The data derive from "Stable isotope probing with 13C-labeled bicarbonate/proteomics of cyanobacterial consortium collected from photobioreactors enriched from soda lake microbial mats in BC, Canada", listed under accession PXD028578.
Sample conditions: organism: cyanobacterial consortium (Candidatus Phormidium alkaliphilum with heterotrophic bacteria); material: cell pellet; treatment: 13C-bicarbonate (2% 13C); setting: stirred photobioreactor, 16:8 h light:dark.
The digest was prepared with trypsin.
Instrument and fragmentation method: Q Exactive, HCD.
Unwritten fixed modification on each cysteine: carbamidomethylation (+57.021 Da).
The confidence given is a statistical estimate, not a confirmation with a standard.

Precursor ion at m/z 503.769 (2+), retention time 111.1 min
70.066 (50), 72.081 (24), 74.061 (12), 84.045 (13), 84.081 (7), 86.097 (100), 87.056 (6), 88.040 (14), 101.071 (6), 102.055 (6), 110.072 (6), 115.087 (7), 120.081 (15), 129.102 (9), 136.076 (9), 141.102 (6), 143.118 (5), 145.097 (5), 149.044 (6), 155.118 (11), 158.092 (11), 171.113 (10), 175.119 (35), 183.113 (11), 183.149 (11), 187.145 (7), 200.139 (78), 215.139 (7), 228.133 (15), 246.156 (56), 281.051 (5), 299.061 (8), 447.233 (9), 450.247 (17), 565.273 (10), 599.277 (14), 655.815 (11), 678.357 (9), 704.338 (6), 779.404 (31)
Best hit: NITLDFQR
Conf.: 0.99
Chemical formula: C44H71N13O14
Theoretical neutral mass: 1005.5243 Da
Explained intensity: 57%
Backbone bonds with an ion: 5 of 7
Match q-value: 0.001
Observed mass: 1005.523 Da
What each peak is: 74.061 [Imm-T]; 84.045 [Imm-Q-NH3]; 86.097 [Imm-L/I]; 87.056 [a1]; 88.040 [Imm-D]; 101.071 [Imm-Q]; 120.081 [Imm-F]; 158.092 [y1-NH3]; 175.119 [y1]; 187.145 [IT-CO internal]; 200.139 [a2]; 215.139 [IT internal]; 228.133 [b2]; 450.247 [y3]; 565.273 [y4]; 678.357 [y5]; 779.404 [y6]